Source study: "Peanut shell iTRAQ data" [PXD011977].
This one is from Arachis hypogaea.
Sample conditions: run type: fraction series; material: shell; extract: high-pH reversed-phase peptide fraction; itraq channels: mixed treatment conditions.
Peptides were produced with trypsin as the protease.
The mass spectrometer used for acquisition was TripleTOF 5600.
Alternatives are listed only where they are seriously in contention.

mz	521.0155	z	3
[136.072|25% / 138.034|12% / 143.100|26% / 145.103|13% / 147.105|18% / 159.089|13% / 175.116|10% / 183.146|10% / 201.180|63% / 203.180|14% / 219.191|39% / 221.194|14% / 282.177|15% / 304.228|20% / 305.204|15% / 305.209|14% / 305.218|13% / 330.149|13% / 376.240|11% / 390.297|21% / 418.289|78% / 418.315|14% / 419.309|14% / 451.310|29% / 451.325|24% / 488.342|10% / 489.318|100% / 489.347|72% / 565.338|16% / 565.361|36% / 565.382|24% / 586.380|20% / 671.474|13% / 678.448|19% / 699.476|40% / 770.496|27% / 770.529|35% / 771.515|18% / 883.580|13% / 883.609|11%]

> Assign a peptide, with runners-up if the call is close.
1. [iTRAQ8plex]-LAPLAILNK[iTRAQ8plex] - high

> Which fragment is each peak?
* 451.325 = y1+
* 565.361 = y2+
* 678.448 = y3+
* 418.289 = b1+
* 586.380 = b3+
* 699.476 = b4+
* 770.496 = b5+
* 883.580 = b6+
* 390.297 = a1+
* 671.474 = a4+
* 282.177 = int. APL
* 305.209 = intact tag

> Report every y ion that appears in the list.
y1, y2 and y3.

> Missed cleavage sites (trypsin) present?
No.

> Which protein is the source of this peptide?
Tripeptidyl-peptidase 2 (Ahy_A09g042494, A0A445BG52), residues 908 to 916 (shared; other genes: 5).

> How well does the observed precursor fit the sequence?
The mass error is +1.4 ppm, as the calculated m/z is 521.0148.